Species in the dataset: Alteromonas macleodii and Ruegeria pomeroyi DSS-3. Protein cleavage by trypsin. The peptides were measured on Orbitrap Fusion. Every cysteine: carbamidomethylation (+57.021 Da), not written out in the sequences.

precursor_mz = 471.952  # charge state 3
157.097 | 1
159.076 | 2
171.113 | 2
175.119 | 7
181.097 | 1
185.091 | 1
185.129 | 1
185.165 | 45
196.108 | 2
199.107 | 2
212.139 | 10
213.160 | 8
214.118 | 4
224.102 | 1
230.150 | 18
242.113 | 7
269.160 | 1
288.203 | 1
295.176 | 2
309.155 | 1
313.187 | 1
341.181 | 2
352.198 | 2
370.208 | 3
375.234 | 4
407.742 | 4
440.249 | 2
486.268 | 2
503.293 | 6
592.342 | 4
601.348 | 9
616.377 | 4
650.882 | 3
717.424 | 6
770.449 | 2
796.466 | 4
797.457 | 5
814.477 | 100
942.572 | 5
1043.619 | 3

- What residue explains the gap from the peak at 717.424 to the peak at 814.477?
  Gap 97.053: proline (P), residue mass 97.053.

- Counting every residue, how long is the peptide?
  A total of 13 residues.

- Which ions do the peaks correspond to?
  [(175.119, "y1 +R"), (288.203, "y2 +I"), (375.234, "y3 +S"), (503.293, "y4 +Q"), (616.377, "y5 +I"), (717.424, "y6 +T"), (814.477, "y7 +P"), (407.742, "y7^2+"), (942.572, "y8 +K"), (1043.619, "y9 +T"), (601.348, "y11^2+ +GT"), (650.882, "y12^2+ +V"), (213.160, "b2 +LV"), (486.268, "y4-17"), (796.466, "y7-18"), (797.457, "y7-17"), (592.342, "y11-18^2+"), (185.165, "a2"), (157.097, "int VG"), (159.076, "int GT"), (171.113, "int PT-28"), (181.097, "int PT-18"), (199.107, "int PT"), (212.139, "int TK-18"), (230.150, "int TK"), (440.249, "int PTIQ")]

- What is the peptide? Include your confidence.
  LVGTTKPTIQSIR - secure, 99%

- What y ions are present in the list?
  y1, y2, y3, y4, y5, y6, y7, y8, y9, y11 and y12.

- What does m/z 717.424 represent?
  It is y6 at m/z 717.424: the last 6 residues (TIQSIR), charge 1+.

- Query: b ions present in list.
  b2.